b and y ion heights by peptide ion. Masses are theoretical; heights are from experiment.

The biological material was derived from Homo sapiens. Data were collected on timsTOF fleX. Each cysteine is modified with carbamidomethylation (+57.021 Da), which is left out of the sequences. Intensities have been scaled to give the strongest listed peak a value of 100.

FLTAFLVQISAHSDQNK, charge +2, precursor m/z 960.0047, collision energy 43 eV
389.214, 13 (y(3));
433.245, 100 (b(4));
693.397, 81 (b(6));
886.401, 56 (y(8));
920.524, 85 (b(8));
999.485, 29 (y(9));
1127.544, 91 (y(10));
1328.736, 54 (b(12))

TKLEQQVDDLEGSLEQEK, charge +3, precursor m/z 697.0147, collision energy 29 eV
364.701, 80 (b(6)++);
404.214, 60 (y(3));
471.748, 89 (b(8)++);
529.262, 68 (b(9)++);
533.257, 44 (y(4));
585.804, 76 (b(10)++);
600.335, 61 (b(5));
646.341, 63 (y(5));
650.325, 70 (b(11)++);
678.836, 100 (b(12)++);
728.394, 11 (b(6));
733.373, 46 (y(6));
745.354, 19 (y(13)++);
790.394, 60 (y(7));
827.462, 46 (b(7));
843.415, 99 (b(15)++);
919.437, 40 (y(8));
942.489, 10 (b(8));
1032.521, 44 (y(9));
1057.516, 46 (b(9));
1147.548, 23 (y(10));
1170.600, 12 (b(10));
1262.575, 23 (y(11));
1556.780, 10 (b(14))

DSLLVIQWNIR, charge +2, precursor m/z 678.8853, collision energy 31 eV
288.203, 30 (y(2));
429.234, 30 (b(4));
528.303, 70 (b(5));
588.325, 43 (y(4));
641.387, 46 (b(6));
716.384, 41 (y(5));
829.468, 79 (y(6));
928.536, 100 (y(7));
1041.620, 39 (y(8))

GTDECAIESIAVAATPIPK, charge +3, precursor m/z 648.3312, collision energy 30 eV
274.103, 45 (b(3));
454.302, 39 (y(4));
555.350, 29 (y(5));
563.177, 56 (b(5));
626.387, 21 (y(6));
634.214, 44 (b(6));
655.390, 30 (y(13)++);
697.424, 100 (y(7));
747.298, 24 (b(7));
796.493, 61 (y(8));
835.445, 19 (y(16)++);
867.530, 44 (y(9));
876.340, 38 (b(8));
963.372, 31 (b(9));
1076.456, 29 (b(10));
1147.494, 7 (b(11))

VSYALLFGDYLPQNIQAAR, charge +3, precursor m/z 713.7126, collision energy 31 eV
421.208, 48 (b(4));
445.252, 62 (y(4));
449.249, 68 (y(8)++);
534.292, 92 (b(5));
558.336, 100 (y(5));
647.376, 18 (b(6));
672.379, 41 (y(6));
746.881, 38 (y(13)++);
794.445, 34 (b(7));
800.437, 37 (y(7));
851.466, 48 (b(8));
897.490, 61 (y(8));
966.493, 53 (b(9));
1020.531, 64 (y(18)++);
1129.556, 34 (b(10));
1242.641, 41 (b(11));
1345.686, 9 (y(12))

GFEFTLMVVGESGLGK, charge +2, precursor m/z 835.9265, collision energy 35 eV
334.140, 57 (b(3));
374.240, 48 (y(4));
461.272, 25 (y(5));
481.208, 19 (b(4));
582.256, 32 (b(5));
590.314, 58 (y(6));
647.336, 97 (y(7));
695.340, 32 (b(6));
746.404, 80 (y(8));
826.380, 29 (b(7));
845.473, 100 (y(9));
925.449, 69 (b(8));
976.513, 81 (y(10));
1024.517, 32 (b(9));
1081.539, 16 (b(10));
1089.597, 37 (y(11));
1190.645, 25 (y(12));
1210.581, 7 (b(11));
1337.713, 24 (y(13))

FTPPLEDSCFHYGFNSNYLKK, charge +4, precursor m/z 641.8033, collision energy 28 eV
276.181, 100 (y(4)++);
388.292, 37 (y(3));
551.355, 52 (y(4));
665.398, 28 (y(5));
752.430, 45 (y(6));
866.473, 38 (y(7));
882.912, 50 (y(14)++);
1070.563, 36 (y(9));
1233.626, 67 (y(10))

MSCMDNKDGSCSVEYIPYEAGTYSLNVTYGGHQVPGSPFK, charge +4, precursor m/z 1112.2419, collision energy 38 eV
535.287, 72 (y(5));
632.340, 46 (y(6));
736.767, 26 (b(13)++);
739.221, 57 (b(6));
801.289, 92 (b(14)++);
850.941, 86 (y(16)++);
867.316, 39 (b(7));
882.820, 51 (b(15)++);
939.362, 34 (b(16)++);
982.343, 41 (b(8));
1026.513, 100 (y(19)++);
1053.548, 26 (y(10));
1055.024, 53 (y(20)++);
1090.542, 86 (y(21)++);
1133.942, 66 (b(19)++);
1169.460, 31 (b(20)++);
1248.495, 31 (b(22)++);
1285.122, 92 (y(24)++);
1341.664, 47 (y(25)++)

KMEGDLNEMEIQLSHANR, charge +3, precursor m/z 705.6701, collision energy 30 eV
497.258, 53 (y(4));
534.283, 100 (y(9)++);
584.290, 85 (y(5));
645.789, 88 (b(11)++);
697.374, 77 (y(6));
788.361, 13 (b(7));
825.433, 55 (y(7));
863.912, 75 (y(15)++);
1048.444, 54 (b(9));
1067.559, 12 (y(9))

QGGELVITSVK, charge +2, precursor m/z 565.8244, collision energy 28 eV
372.151, 76 (b(4));
434.261, 81 (y(4));
485.235, 37 (b(5));
547.345, 100 (y(5));
646.413, 80 (y(6));
759.497, 53 (y(7));
798.436, 56 (b(8));
888.540, 46 (y(8));
945.562, 16 (y(9));
1002.583, 49 (y(10))

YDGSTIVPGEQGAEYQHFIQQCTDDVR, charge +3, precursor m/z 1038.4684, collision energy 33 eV
524.199, 94 (b(5));
637.283, 30 (b(6));
736.351, 100 (b(7));
833.404, 51 (b(8));
1021.437, 53 (y(8));
1189.527, 84 (y(20)++);
1239.061, 19 (y(21)++);
1295.603, 59 (y(22)++)